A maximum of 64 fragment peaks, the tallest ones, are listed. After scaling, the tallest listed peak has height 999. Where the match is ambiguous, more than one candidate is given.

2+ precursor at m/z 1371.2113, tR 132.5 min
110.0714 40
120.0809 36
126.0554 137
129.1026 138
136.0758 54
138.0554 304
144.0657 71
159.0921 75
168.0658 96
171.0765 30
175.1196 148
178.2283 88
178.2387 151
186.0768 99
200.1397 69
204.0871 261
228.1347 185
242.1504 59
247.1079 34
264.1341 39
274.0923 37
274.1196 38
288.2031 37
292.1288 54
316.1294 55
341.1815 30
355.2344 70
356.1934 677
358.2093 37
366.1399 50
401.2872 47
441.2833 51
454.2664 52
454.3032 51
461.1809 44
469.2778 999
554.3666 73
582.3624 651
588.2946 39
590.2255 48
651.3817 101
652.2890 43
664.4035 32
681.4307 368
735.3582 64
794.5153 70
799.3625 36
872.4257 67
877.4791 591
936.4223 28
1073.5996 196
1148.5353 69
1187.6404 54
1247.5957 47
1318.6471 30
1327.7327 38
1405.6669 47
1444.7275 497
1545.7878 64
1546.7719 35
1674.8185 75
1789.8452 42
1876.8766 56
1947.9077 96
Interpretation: [Carbamidomethyl]-VAQLIVIASDETPC[Carbamidomethyl]NPVPESYLIR
P(correct): 75%
Lower-ranked matches: another sequence or form (confidence 25%)
Observed mass: 2740.408 Da
Peak identities:
110.0714 40 ?
120.0809 36 ?
126.0554 137 ?
129.1026 138 a1
136.0758 54 imm. Y
138.0554 304 ?
144.0657 71 ?
159.0921 75 ?
168.0658 96 ?
171.0765 30 ?
175.1196 148 y1
178.2283 88 ?
178.2387 151 ?
186.0768 99 ?
200.1397 69 a2
204.0871 261 ?
228.1347 185 b2
242.1504 59 internal-QL
247.1079 34 ?
264.1341 39 ?
274.0923 37 ?
274.1196 38 ?
288.2031 37 y2
292.1288 54 ?
316.1294 55 ?
341.1815 30 ?
355.2344 70 internal-QLI
356.1934 677 b3
358.2093 37 ?
366.1399 50 ?
401.2872 47 y3
441.2833 51 a4
454.2664 52 ?
454.3032 51 internal-QLIV
461.1809 44 ?
469.2778 999 b4
554.3666 73 a5
582.3624 651 b5
588.2946 39 ?
590.2255 48 ?
651.3817 101 y5
652.2890 43 ?
664.4035 32 b6-NH3
681.4307 368 b6
735.3582 64 ?
794.5153 70 b7
799.3625 36 ?
872.4257 67 ?
877.4791 591 y7
936.4223 28 ?
1073.5996 196 y9
1148.5353 69 ?
1187.6404 54 y10
1247.5957 47 ?
1318.6471 30 ?
1327.7327 38 ?
1405.6669 47 ?
1444.7275 497 y12
1545.7878 64 y13
1546.7719 35 ?
1674.8185 75 y14
1789.8452 42 y15
1876.8766 56 y16
1947.9077 96 y17

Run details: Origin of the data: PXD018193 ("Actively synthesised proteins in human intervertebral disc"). Sampled organism(s): Homo sapiens. Recorded for this sample: material: nucleus pulposus; treatment: ex vivo explant culture with heavy arginine and lysine in hypoxia (1% oxygen); time: 7 days; medium: arginine- and lysine-free alpha-MEM with 10% dialysed FBS, Arg6 and Lys4. The digesting enzyme was trypsin. MS2 spectra: HCD, acquired on Orbitrap Fusion Lumos.